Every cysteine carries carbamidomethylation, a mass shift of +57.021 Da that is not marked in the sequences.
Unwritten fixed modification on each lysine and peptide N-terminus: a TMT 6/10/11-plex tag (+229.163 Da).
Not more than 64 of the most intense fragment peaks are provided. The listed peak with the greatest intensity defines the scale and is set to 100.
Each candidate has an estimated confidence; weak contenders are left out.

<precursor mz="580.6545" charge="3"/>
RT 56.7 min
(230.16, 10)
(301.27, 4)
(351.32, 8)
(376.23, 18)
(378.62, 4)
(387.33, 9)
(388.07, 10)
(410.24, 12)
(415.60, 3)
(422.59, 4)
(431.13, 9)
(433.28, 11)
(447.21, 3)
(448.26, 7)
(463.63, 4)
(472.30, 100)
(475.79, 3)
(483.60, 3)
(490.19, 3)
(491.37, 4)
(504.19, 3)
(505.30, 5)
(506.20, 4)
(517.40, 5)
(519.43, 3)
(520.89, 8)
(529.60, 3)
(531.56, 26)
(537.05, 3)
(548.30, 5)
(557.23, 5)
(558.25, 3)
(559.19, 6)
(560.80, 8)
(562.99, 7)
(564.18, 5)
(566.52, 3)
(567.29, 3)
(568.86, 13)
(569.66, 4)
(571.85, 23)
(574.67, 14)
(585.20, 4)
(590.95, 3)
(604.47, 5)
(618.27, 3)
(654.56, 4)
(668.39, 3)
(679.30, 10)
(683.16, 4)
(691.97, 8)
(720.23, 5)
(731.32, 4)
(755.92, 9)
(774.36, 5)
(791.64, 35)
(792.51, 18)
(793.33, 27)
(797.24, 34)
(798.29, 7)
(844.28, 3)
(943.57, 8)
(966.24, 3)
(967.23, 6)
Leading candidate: AFHPDLEFVGK with a sodium ion in place of a proton (+21.982 Da) (unlocalised)
Assignment confidence: 90%
Protein: Acyl-CoA 6-desaturase (FADS2, O95864)
Fragment assignments: {"b_1+": 301.27, "y_1+": 376.23, "y_2+": 433.28, "b_2+": 448.26, "y_6++": 472.30, "b_7++": 531.56, "a_3+": 557.23, "precursor-H2O+++": 574.67, "b_3+": 585.20, "y_4+": 679.30, "b_5+": 797.24, "b_5+ iso1": 798.29, "y_6+": 943.57}

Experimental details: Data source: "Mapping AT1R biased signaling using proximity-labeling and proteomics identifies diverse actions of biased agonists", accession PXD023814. The specimen is from Homo sapiens. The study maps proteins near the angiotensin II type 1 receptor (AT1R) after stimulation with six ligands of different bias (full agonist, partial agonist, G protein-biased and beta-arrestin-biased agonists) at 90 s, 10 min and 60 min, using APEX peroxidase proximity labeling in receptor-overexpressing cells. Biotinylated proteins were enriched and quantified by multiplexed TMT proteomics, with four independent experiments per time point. Peptides were produced with trypsin as the protease. Fragmented by CID. The fragment scans are low resolution (about ±0.5 m/z).